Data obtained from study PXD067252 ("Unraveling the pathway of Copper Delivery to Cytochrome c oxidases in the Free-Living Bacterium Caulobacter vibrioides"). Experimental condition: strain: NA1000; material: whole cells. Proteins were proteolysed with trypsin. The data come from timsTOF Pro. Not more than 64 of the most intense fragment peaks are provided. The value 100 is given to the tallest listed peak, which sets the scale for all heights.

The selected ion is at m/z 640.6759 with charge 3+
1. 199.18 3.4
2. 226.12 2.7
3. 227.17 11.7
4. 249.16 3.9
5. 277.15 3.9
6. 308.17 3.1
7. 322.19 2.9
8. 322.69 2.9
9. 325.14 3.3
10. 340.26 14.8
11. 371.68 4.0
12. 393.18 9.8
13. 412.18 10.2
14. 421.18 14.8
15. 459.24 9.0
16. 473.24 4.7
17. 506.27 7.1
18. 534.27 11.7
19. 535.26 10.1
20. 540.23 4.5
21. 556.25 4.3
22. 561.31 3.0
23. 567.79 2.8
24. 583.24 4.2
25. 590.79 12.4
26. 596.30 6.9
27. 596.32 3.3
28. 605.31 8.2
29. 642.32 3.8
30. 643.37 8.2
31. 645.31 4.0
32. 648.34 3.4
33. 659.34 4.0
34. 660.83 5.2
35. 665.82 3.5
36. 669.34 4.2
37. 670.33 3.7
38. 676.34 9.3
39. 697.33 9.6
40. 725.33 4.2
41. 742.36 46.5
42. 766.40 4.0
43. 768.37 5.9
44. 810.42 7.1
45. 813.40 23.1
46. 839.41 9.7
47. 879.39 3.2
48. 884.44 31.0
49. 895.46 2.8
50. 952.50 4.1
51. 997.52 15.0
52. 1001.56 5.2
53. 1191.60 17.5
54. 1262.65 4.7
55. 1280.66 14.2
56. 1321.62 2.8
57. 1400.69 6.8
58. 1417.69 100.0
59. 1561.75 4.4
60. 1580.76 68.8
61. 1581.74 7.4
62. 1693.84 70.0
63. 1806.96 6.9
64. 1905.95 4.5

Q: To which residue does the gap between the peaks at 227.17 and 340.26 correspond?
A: The residue matching the gap of 113.09 is leucine or isoleucine (L/I), residue mass 113.08.

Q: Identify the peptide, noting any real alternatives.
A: {"ILIYPEGHLAAPGEHFR": "99%"}

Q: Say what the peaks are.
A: a2 (199.18), int(APG) (226.12), b2 (227.17), int(IY-CO) (249.16), int(IY) (277.15), int(GHL) (308.17), y2 (322.19), b3 (340.26), y6++ (371.68), int(PEGH) (421.18), y3 (459.24), int(PEGHL) (534.27), y10++ (567.79), y11++ (596.30), int(PEGHLA) (605.31), y5 (645.31), y12++ (660.83), y6-NH3 (725.33), y6 (742.36), y7 (813.40), y8 (884.44), y16-NH3++ (895.46), y9 (997.52), y11 (1191.60), y13-NH3 (1400.69), y13 (1417.69), y14 (1580.76), y15 (1693.84)

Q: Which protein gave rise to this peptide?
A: 1-acyl-sn-glycerol-3-phosphate acyltransferase (CCNA_01932, A0A0H3C7S4), residues 149 to 165.

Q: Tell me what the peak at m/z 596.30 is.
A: m/z 596.30 corresponds to y11++, i.e. the last 11 residues (GHLAAPGEHFR), charge 2+.